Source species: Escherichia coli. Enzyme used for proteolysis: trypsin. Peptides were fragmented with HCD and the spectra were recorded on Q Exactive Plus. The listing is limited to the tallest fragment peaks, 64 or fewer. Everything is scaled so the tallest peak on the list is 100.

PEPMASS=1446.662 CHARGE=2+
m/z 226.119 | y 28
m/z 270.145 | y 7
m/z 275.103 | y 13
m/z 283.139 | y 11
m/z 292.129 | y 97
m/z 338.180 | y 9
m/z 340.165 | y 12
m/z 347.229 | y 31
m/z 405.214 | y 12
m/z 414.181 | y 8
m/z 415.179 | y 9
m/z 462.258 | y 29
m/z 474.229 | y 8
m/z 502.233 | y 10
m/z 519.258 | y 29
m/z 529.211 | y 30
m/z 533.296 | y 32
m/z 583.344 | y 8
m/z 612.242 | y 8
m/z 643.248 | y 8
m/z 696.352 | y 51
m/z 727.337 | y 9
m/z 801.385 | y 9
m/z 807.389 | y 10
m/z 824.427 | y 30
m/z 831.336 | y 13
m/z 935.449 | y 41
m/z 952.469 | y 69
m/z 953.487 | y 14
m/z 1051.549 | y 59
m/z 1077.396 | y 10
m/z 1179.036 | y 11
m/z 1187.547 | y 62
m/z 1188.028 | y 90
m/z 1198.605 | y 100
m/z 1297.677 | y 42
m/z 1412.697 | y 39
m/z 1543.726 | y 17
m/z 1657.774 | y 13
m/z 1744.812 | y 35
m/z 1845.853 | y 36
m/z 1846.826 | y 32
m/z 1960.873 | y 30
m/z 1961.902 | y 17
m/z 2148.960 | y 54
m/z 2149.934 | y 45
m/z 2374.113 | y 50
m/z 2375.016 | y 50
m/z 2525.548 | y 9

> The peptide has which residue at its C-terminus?
Lysine (K)

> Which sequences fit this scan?
YQLNPQGMDTSNMDVFVQQYADTVK
Confidence: 99%
Competing matches: none in contention

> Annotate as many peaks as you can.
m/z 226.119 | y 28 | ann int. PQ
m/z 270.145 | y 7 | ann unassigned
m/z 275.103 | y 13 | ann b2-NH3
m/z 283.139 | y 11 | ann int. PQG
m/z 292.129 | y 97 | ann b2
m/z 338.180 | y 9 | ann unassigned
m/z 340.165 | y 12 | ann unassigned
m/z 347.229 | y 31 | ann y3
m/z 405.214 | y 12 | ann b3
m/z 414.181 | y 8 | ann int. PQGM
m/z 415.179 | y 9 | ann unassigned
m/z 462.258 | y 29 | ann y4
m/z 474.229 | y 8 | ann unassigned
m/z 502.233 | y 10 | ann b4-NH3
m/z 519.258 | y 29 | ann b4
m/z 529.211 | y 30 | ann int. PQGMD
m/z 533.296 | y 32 | ann y5
m/z 583.344 | y 8 | ann unassigned
m/z 612.242 | y 8 | ann unassigned
m/z 643.248 | y 8 | ann unassigned
m/z 696.352 | y 51 | ann y6
m/z 727.337 | y 9 | ann b6-NH3
m/z 801.385 | y 9 | ann b7
m/z 807.389 | y 10 | ann y7-NH3
m/z 824.427 | y 30 | ann y7
m/z 831.336 | y 13 | ann unassigned
m/z 935.449 | y 41 | ann y8-NH3
m/z 952.469 | y 69 | ann y8
m/z 953.487 | y 14 | ann unassigned
m/z 1051.549 | y 59 | ann y9
m/z 1077.396 | y 10 | ann unassigned
m/z 1179.036 | y 11 | ann y21-NH3++
m/z 1187.547 | y 62 | ann y21++
m/z 1188.028 | y 90 | ann unassigned
m/z 1198.605 | y 100 | ann y10
m/z 1297.677 | y 42 | ann y11
m/z 1412.697 | y 39 | ann y12
m/z 1543.726 | y 17 | ann y13
m/z 1657.774 | y 13 | ann y14
m/z 1744.812 | y 35 | ann y15
m/z 1845.853 | y 36 | ann y16
m/z 1846.826 | y 32 | ann unassigned
m/z 1960.873 | y 30 | ann y17
m/z 1961.902 | y 17 | ann unassigned
m/z 2148.960 | y 54 | ann y19
m/z 2149.934 | y 45 | ann unassigned
m/z 2374.113 | y 50 | ann y21
m/z 2375.016 | y 50 | ann unassigned
m/z 2525.548 | y 9 | ann unassigned

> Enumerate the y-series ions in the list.
y3, y4, y5, y6, y7, y8, y9, y10, y11, y12, y13, y14, y15, y16, y17, y19 and y21.